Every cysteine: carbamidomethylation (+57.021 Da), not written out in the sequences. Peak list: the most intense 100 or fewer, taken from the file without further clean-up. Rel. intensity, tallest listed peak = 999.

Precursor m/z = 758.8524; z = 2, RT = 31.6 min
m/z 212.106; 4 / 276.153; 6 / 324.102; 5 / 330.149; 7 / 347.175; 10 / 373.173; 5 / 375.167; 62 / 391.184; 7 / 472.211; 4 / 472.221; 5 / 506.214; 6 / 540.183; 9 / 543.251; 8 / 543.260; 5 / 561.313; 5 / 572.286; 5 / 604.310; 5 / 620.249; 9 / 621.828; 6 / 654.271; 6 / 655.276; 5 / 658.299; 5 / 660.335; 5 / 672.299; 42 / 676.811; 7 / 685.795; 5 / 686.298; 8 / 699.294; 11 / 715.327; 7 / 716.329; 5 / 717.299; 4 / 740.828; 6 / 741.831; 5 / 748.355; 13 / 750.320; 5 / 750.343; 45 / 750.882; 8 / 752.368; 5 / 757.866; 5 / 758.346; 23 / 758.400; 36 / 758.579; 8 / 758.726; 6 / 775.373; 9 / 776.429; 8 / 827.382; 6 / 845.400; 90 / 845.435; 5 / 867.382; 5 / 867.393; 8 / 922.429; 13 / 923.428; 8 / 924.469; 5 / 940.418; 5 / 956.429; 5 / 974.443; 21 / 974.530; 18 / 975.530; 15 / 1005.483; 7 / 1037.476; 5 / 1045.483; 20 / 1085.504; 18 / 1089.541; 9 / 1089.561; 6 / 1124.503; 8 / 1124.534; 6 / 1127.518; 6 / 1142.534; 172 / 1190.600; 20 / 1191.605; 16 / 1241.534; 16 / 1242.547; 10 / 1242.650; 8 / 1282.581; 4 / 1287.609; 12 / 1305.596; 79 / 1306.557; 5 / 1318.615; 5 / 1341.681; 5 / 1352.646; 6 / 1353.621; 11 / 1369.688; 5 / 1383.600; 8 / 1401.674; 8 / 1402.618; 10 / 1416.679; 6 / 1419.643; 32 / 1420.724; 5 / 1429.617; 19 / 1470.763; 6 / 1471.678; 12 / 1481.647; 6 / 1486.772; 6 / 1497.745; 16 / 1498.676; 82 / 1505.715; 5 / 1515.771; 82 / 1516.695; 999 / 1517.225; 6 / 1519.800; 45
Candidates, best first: {"PNYPAEPKNDDEK": 0.99}
Modified residues: none | Error: +4.0 ppm | Explained intensity: 68% | Cleavages seen: 12 of 12 | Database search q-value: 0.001 | Measured neutral mass: 1515.690 Da | Specificity: one end was not made by the enzyme | Stretches of unproven order: none
Ion assignments: y2 at 276.153; y3 at 391.184; y4 at 506.214; y5 at 620.249; y6 at 748.355; y7 at 845.400; y8 at 974.443; y9 at 1045.483; y10 at 1142.534; y11 at 1305.596; y12 at 1419.643; b2 at 212.106; b3 at 375.167; b4 at 472.221; b5 at 543.260; b6 at 672.299; b11 at 1241.534; b12^2 at 685.795; y3-H2O at 373.173; y7-H2O at 827.382; y8-H2O at 956.429; y12-NH3 at 1402.618; a3 at 347.175; precursor-NH3^2 at 750.343; precursor at 1516.695; int PKNDDE at 699.294; b11 iso1 at 1242.547

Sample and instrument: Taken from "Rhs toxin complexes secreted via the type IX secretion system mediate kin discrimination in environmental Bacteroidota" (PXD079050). Species: Chryseobacterium nematophagum. The sample: material: culture supernatant (secreted proteins); time: overnight culture; extract: TCA precipitation. Protease: trypsin. MS instrument: timsTOF HT.